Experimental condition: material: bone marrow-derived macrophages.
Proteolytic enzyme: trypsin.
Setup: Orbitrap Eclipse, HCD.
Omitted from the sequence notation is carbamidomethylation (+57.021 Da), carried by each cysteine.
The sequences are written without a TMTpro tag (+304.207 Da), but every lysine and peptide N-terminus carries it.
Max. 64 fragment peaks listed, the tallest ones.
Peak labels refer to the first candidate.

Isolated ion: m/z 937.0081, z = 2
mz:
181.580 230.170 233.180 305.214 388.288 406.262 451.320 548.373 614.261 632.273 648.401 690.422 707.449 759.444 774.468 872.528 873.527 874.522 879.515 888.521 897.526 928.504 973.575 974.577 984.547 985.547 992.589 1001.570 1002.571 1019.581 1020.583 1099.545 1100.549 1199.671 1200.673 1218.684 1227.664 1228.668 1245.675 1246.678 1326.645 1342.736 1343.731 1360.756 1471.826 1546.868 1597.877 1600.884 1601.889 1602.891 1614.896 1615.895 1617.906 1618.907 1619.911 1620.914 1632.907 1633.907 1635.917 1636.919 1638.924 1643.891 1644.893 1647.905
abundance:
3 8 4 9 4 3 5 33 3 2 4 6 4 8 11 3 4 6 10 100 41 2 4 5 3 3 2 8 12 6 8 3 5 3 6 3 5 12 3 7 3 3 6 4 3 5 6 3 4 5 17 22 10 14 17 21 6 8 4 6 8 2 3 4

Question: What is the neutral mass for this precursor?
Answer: By the relation M = (m/z − 1.00728) × 2, M is 1872.002 Da.

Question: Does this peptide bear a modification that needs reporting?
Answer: Yes. Mods: phosphorylation on S4.

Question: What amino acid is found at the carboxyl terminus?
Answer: That is lysine (K).

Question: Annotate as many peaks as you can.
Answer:
* 451.320 = y1
* 548.373 = y2
* 774.468 = y4
* 406.262 = b1
* 690.422 = b3
* 1099.545 = b6
* 759.444 = b4-H3PO4
* 872.528 = b5-H3PO4
* 1001.570 = b6-H3PO4
* 1227.664 = b8-H3PO4
* 305.214 = intact tag

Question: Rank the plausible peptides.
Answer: TQRS(+79.97)LEPEPK
Confidence: 0.99

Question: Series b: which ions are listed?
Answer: b1, b3 and b6.